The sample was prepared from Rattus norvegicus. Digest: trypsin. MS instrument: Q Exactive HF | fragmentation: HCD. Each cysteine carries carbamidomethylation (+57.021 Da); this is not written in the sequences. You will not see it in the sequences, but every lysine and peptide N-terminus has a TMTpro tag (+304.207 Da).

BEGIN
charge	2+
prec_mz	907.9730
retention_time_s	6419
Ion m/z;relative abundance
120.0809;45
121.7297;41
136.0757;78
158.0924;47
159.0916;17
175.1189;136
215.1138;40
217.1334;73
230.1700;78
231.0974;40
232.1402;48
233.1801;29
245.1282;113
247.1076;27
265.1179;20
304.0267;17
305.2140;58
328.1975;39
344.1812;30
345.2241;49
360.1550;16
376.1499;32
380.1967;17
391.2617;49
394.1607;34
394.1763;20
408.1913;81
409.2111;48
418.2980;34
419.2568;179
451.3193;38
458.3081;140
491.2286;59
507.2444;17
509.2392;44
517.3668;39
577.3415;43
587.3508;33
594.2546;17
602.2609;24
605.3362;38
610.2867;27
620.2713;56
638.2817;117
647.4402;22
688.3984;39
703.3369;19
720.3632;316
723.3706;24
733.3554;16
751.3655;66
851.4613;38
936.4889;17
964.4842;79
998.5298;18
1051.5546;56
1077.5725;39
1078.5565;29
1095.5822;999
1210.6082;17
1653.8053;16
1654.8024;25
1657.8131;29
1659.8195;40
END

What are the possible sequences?
NWDPFYTEILGR, firm

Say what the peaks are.
y9 1095.5822, b3 720.3632, b1 419.2568, y4 458.3081, y1 175.1189, int. PFYTE 638.2817, int. PF 245.1282, int. PFY 408.1913, b5 964.4842, Y immonium 136.0757, int. PF-28 217.1334, int. PFYTEI 751.3655, intact tag 305.2140, a1 391.2617, y3 345.2241, y2 232.1402, y1-17 158.0924, F immonium 120.0809, int. PFYT 509.2392, a2 577.3415, y2-17 215.1138, int. TE 231.0974, y3-17 328.1975, y9-18 1077.5725, y6 688.3984, y7 851.4613, b2 605.3362, int. YTE 394.1607, y5 587.3508, int. YTE-18 376.1499, int. TEI 344.1812, y9-17 1078.5565, int. YT-18 247.1076, int. YT 265.1179, b3-17 703.3369, y8 998.5298, int. YTEI 507.2444, W immonium 159.0916, a5 936.4889, y10 1210.6082, int. DPF 360.1550

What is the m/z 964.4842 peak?
The signal at m/z 964.4842 corresponds to b5, namely the first 5 residues (NWDPF), charge 1+.